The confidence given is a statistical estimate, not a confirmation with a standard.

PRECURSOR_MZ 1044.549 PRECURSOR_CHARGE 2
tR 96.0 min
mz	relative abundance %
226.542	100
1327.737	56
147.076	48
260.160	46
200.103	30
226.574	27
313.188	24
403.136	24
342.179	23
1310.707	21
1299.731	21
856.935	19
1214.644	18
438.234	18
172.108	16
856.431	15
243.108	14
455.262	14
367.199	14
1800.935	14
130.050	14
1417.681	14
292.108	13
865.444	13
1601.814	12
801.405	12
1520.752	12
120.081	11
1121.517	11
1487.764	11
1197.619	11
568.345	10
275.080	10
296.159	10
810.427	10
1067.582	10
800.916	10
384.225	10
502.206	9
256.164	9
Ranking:
1. QAIAALIDRDFIC[+57.0215]NQVLQ | 0.99
Modified residues: carbamidomethylation on C13
Molecular formula: C91H150N26O28S
Theoretical neutral mass: 2087.0834 Da
Explained intensity: 72%
Backbone bonds with an ion: 13 of 17
Protein: ABC transporter substrate-binding protein (CBS1_04840, A0ABX5QRL8)
Species: Fervidobacterium changbaicum
Precursor neutral mass: 2087.083 Da
Peak identities: b12 at 1327.74 | y1 at 147.08 | y2 at 260.16 | b2 at 200.10 | b3 at 313.19 | int C[+57.0215]NQ at 403.14 | int NQV at 342.18 | b12-NH3 at 1310.71 | b15-H2O^2 iso1 at 856.94 | b11 at 1214.64 | b5-NH3 at 438.23 | a2 at 172.11 | b15-H2O^2 at 856.43 | int NQ at 243.11 | b5 at 455.26 | b4-NH3 at 367.20 | y1-NH3 at 130.05 | b15^2 at 865.44 | b14 at 1601.81 | b14^2 at 801.41 | y12 at 1520.75 | immonium F at 120.08 | b13 at 1487.76 | b11-NH3 at 1197.62 | b6 at 568.35 | int C[+57.0215]N at 275.08 | b3-NH3 at 296.16 | b10 at 1067.58 | b4 at 384.23 | int C[+57.0215]NQV at 502.21 | int AIA at 256.16

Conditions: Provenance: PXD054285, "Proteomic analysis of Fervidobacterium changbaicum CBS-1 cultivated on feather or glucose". Origin (species): Fervidobacterium changbaicum. Sample conditions: strain: CBS-1; genome: CP026721. The digest was prepared with trypsin. Instrument: Orbitrap Exploris 480.